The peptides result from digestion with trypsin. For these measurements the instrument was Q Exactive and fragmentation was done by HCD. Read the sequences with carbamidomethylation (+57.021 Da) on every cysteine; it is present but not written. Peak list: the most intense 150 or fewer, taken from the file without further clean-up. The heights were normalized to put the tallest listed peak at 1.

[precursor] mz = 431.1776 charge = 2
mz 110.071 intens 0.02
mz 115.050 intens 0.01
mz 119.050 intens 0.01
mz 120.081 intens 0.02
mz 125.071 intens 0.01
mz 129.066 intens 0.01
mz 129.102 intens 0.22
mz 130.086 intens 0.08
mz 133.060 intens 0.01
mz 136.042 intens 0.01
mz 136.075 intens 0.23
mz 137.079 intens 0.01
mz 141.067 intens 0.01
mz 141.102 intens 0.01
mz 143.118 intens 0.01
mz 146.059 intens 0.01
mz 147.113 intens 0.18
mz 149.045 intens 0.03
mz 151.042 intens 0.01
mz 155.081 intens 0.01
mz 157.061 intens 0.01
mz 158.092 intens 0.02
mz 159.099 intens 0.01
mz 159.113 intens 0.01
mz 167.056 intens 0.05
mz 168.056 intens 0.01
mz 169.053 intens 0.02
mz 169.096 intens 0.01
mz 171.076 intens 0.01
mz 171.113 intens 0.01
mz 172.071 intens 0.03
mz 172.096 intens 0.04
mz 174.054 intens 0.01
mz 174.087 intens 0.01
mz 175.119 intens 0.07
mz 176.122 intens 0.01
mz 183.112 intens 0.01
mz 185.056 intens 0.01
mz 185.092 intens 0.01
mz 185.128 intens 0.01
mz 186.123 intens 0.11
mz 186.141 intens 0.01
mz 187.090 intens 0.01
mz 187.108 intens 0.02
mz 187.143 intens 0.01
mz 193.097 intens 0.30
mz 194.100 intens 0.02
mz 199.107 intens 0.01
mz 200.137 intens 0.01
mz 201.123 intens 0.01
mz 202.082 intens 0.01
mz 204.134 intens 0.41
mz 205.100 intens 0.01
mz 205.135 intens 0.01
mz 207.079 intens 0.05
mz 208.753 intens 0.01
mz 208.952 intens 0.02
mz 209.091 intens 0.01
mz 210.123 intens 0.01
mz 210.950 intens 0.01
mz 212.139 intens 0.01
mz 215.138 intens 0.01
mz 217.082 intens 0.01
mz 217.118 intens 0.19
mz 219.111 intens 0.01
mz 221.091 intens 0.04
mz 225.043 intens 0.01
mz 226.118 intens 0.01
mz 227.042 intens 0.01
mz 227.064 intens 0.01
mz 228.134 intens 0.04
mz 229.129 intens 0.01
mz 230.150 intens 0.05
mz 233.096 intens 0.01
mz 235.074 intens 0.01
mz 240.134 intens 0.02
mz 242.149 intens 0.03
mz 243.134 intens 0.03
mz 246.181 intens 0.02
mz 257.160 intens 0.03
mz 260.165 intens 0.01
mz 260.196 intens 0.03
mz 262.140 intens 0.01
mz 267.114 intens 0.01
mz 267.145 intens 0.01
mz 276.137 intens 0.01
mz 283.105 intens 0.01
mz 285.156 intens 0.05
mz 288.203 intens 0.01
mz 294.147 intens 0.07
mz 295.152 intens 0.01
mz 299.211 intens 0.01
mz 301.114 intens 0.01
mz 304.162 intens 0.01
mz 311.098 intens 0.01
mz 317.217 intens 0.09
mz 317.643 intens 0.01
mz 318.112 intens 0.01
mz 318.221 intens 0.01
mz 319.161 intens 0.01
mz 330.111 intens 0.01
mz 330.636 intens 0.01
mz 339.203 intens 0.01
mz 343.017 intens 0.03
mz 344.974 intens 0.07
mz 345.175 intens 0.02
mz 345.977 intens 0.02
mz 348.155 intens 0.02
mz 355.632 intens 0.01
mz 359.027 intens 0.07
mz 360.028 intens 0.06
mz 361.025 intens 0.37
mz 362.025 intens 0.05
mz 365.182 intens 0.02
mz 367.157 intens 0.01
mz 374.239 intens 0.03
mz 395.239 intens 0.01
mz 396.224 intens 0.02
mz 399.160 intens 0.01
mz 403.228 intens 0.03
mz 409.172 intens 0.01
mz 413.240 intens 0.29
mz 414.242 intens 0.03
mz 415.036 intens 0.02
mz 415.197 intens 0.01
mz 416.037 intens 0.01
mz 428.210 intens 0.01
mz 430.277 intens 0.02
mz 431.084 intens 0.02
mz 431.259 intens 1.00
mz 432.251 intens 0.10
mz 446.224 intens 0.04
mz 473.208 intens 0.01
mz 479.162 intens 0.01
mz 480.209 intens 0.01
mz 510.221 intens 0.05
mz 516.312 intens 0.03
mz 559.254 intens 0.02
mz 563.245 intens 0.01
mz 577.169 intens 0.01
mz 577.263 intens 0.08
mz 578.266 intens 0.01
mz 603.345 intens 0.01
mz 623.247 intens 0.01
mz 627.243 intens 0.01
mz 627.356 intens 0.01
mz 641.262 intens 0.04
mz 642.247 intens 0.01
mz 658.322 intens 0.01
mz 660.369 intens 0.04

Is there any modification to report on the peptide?
Reportable modification: yes; oxidation on M6.

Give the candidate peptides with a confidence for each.
GYMTDM(+15.99)K
Chance of being right: 0.98
Close rivals: -

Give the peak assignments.
a2 (193.097) | imm Y (136.075) | y1-H2O (129.102) | y1 (147.113) | y1-NH3 (130.086) | y5-CH4SO (577.263) | y2 (294.147) | y4 (510.221) | y2-CH4SO (230.150) | y4-CH4SO (446.224) | y5 (641.262) | b2 (221.091) | y3-CH4SO (345.175) | a2 13C (194.100) | y3 (409.172) | imm Y 13C (137.079) | y5-H2O (623.247) | y2 13C (295.152) | y5-CH4SO 13C (578.266) | y2-H2O (276.137)

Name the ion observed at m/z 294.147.
The m/z 294.147 peak is y2, meaning the last 2 residues (MK), charge 1+.

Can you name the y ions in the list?
y1, y2, y3, y4 and y5.

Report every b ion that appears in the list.
b2.

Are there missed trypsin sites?
Count: 0.